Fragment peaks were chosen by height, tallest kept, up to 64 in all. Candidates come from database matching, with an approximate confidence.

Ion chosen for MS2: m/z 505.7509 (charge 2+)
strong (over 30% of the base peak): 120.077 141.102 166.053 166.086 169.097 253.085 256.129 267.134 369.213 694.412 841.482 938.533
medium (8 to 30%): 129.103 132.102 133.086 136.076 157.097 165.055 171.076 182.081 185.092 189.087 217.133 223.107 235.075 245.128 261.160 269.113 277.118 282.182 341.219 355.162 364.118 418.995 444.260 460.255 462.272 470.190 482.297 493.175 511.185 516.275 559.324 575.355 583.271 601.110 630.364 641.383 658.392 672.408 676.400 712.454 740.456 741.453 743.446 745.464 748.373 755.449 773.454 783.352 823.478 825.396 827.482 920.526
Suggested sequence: SPAIIFESM[+15.9949]
P(correct): 99%
Mods: oxidation on M9; Intensity explained: 26%; Source protein: Metal regulatory transcription factor 1 (MTF1, Q14872); Position in protein: 366-374; Organism: Homo sapiens; Measured neutral mass: 1009.487 Da; Residues the ladder does not order: S1-P2, F6-E7
Fragment matches:
| m/z | ion |
|---|---|
| 157.097 | a2 |
| 166.053 | y1 |
| 185.092 | b2 |
| 189.087 | y2-CH4SO |
| 235.075 | y2-H2O |
| 253.085 | y2 |
| 256.129 | b3 |
| 282.182 | int. PAI |
| 341.219 | a4 |
| 364.118 | y3-H2O |
| 369.213 | b4 |
| 482.297 | b5 |
| 511.185 | y4-H2O |
Probably co-isolated: APFSKVITF, charge 2, m/z 505.29; its peaks: y1 166.086, b2 169.097, y2 267.134, b6 630.364, y6 694.412, b7 743.446, y7 841.482, y8 938.533

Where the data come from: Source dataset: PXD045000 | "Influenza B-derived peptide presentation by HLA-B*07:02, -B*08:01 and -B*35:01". The sample was taken from Homo sapiens. Sample conditions: strain: C1R.B*35:01; material: B-lymphoblastoid cells; genotype: transfected with HLA-B*35:01; treatment: uninfected; extract: HLA class I peptides immunopurified with W6/32 antibody; fraction: pool 1. Peptides analyzed as is, no protease digest. Data acquired on Q Exactive.